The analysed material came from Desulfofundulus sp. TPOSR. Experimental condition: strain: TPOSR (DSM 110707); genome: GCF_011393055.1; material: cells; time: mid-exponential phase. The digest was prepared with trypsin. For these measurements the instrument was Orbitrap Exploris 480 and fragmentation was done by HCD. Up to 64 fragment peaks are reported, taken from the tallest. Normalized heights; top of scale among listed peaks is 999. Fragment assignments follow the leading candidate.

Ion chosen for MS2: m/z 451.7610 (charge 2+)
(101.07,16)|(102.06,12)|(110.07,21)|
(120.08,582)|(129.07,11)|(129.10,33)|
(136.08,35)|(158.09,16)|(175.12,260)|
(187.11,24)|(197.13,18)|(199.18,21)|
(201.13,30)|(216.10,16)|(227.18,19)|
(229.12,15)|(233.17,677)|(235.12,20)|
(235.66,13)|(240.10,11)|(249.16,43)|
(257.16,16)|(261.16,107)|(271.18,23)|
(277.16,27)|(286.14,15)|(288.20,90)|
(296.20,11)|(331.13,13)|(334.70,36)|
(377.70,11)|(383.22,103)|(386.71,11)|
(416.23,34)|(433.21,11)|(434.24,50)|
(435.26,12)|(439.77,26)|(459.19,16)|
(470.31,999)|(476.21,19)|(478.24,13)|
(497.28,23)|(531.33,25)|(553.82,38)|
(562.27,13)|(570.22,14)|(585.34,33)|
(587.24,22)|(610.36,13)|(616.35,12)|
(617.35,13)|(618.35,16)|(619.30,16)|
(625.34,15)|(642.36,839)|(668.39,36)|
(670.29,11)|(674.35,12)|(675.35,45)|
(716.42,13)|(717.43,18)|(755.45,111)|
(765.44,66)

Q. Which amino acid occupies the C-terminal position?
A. R, arginine.

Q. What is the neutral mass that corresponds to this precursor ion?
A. Multiplying (m/z − 1.00728) by 2 gives a neutral mass of 901.507 Da.

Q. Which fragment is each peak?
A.
175.12,y1 +R
470.31,y4 +PVV
235.66,y4(2+)
585.34,y5 +D
642.36,y6 +G
755.45,y7 +I
261.16,b2 +FI
433.21,b4 +GD
158.09,y1-NH3
257.16,y2-NH3
625.34,y6-NH3
233.17,a2
197.13,int. PV
286.14,int. IGD
296.20,int. PVV
120.08,imm. F

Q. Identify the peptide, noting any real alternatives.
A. FIGDPVVR (prob. 99%)

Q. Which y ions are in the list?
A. y1, y4, y5, y6 and y7.

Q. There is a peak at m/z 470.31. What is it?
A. For m/z 470.31, the assignment is y4: the last 4 residues (PVVR), charge 1+.

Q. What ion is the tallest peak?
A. Ion y4 is the peak at m/z 470.31: the last 4 residues (PVVR), charge 1+.

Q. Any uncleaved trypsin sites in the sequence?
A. None.